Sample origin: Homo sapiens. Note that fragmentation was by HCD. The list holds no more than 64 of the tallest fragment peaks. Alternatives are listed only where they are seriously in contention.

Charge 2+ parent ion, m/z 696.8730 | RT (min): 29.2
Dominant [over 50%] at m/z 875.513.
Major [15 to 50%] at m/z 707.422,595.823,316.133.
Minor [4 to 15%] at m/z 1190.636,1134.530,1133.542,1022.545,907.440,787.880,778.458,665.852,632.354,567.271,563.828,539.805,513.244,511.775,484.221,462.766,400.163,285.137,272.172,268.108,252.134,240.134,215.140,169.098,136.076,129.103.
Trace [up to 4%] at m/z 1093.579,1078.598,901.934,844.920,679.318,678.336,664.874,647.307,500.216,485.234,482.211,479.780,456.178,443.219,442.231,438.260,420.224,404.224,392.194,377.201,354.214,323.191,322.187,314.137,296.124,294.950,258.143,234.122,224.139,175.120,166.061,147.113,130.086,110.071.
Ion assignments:
* 175.120 = y1 +R
* 272.172 = y2 +P
* 707.422 = y6
* 354.214 = y6^2+
* 778.458 = y7 +A
* 875.513 = y8 +P
* 438.260 = y8^2+
* 1022.545 = y9 +M[Oxidation]
* 511.775 = y9^2+
* 1093.579 = y10 +A
* 1190.636 = y11 +P
* 595.823 = y11^2+
* 479.780 = y9-CH4SO^2+
* 500.216 = b5-H2O
* 664.874 = precursor-CH4SO^2+
* 169.098 = int. PA
* 316.133 = int. PAM[Oxidation]
* 484.221 = int. PAM[Oxidation]PA
Top hit: TTPAM[Oxidation]PAPPLQPR - 99%
Bonds covered: 8 of 12
Organism: Homo sapiens
Observed mass: 1391.731 Da